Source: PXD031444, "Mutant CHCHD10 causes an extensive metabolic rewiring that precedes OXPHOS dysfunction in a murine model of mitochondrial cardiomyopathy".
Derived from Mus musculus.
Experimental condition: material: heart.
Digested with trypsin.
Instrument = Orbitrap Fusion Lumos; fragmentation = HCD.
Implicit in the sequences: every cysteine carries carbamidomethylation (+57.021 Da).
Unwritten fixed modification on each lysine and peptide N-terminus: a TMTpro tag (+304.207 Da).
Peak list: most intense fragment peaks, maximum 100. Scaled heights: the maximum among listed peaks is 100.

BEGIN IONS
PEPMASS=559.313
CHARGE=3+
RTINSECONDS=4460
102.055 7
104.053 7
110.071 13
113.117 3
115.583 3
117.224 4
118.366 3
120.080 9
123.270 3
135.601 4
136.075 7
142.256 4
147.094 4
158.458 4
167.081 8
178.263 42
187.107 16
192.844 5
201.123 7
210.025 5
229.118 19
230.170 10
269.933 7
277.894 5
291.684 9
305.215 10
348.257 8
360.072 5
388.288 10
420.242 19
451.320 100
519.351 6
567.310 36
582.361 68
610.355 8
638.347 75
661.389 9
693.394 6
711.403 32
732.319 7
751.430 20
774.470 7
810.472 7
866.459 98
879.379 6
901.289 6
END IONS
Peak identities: {"y(1) +K": 451.320, "y(2) +M": 582.361, "y(2)++": 291.684, "y(3) +E": 711.403, "y(4) +V": 810.472, "b(1) +D": 420.242, "b(2) +F": 567.310, "b(3) +A": 638.347, "b(4) +L": 751.430, "b(5) +D": 866.459, "y(3)-H2O": 693.394, "a(3)": 610.355, "int LD-CO": 201.123, "int LD": 229.118, "imm(E)": 102.055, "imm(M)": 104.053, "imm(F)": 120.080, "whole tag": 305.215}
What it could be:
  DFALDVEMK (0.99)
Modified residues: only the fixed ones
Molecular formula: C63[13C]14H124N12[15N]4O22S
Calculated monoisotopic mass: 1674.9148 Da
Intensity explained: 71%